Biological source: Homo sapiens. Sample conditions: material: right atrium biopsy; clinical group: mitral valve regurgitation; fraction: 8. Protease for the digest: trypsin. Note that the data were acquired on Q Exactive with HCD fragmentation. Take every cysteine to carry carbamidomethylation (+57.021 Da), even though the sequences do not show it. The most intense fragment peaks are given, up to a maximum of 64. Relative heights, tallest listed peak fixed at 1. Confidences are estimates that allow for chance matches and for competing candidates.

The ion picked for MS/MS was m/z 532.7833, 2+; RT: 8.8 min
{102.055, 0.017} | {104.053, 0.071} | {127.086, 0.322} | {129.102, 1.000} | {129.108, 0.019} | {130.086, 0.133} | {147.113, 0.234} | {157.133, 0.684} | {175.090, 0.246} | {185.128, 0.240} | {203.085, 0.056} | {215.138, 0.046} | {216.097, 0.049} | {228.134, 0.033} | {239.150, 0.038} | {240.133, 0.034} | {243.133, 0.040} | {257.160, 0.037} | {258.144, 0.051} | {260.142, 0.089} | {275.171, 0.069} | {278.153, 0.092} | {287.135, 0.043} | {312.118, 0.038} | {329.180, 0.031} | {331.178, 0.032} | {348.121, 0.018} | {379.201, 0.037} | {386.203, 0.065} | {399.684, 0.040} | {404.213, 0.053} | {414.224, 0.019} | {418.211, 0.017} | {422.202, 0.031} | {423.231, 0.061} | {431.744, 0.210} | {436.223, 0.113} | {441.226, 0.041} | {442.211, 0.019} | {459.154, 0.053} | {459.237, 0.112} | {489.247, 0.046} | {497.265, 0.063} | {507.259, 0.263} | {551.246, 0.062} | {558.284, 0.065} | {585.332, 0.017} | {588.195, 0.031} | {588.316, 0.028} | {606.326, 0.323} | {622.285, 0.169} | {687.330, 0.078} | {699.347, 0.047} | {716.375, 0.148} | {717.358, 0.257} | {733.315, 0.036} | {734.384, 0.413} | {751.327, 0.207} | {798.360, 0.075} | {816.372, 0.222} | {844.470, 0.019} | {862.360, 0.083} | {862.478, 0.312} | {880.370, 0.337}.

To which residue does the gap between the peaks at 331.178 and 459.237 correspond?
Subtraction gives 128.059, which matches the residue mass of glutamine (Q) (128.059).

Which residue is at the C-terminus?
That is lysine (K).

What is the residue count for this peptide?
The peptide has 10 residues.

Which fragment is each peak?
y1 +K (147.113), y2 +M (278.153), y3 +T (379.201), y4 +G (436.223), y5 +A (507.259), y6 +V (606.326), y7 +Q (734.384), y8 +K (862.478), y8 2+ (431.744), y9 2+ +M (497.265), b2 +AM (203.085), b3 +K (331.178), b4 +Q (459.237), y1-H2O (129.102), y1-NH3 (130.086), y2-H2O (260.142), y4-H2O (418.211), y5-H2O (489.247), y6-H2O (588.316), y7-H2O (716.375), y7-NH3 (717.358), y8-H2O (844.470), y8-NH3 2+ (423.231), b4-H2O (441.226), b4-NH3 (442.211), a2 (175.090), internal-QV (228.134), internal-KQ (257.160), internal-VAGT (329.180), imm. M (104.053)

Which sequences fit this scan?
AMKQVAGTMK
ID confidence: 0.99
Alternative assignments: none

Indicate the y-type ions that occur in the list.
y1, y2, y3, y4, y5, y6, y7, y8 and y9.